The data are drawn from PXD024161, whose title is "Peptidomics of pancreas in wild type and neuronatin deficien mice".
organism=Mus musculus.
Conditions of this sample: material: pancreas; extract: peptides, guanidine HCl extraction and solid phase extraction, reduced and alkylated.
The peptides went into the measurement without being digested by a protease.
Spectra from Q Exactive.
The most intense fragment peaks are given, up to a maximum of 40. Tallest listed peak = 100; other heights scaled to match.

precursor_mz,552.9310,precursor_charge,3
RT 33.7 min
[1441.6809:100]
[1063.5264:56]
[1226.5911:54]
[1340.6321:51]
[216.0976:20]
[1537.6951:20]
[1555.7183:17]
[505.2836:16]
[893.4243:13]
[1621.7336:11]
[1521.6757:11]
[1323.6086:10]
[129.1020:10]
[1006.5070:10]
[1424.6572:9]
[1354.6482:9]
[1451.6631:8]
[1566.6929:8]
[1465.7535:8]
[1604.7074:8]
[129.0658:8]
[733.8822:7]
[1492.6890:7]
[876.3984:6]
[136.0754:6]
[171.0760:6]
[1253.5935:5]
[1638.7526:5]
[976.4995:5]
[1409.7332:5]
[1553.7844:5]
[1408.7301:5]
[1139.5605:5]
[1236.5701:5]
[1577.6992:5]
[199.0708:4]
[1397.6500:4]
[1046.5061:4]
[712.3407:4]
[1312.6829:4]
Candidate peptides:
#1 TNTNYGIC(cam)LDSRRS [99%]
Modified residues: carbamidomethylation on C8
Chemical formula: C66H109N23O25S
Theoretical neutral mass: 1655.7686 Da
Precursor error: +1.6 ppm
Cleavages seen: 8 of 13
From protein: Colipase (Clps, Q9CQC2)
Location: 98-111
Protein's organism: Mus musculus
Order not shown by the fragments: C8-D10, S11-S14
What each peak is:
1441.6809: y12
1063.5264: y9
1226.5911: y10
1340.6321: y11
216.0976: b2
1555.7183: y13
505.2836: y4
893.4243: y7
1323.6086: y11-NH3
1006.5070: y8
1424.6572: y12-NH3
876.3984: y7-NH3
136.0754: imm(Y)
199.0708: b2-NH3
1046.5061: y9-NH3
712.3407: y12-H2O++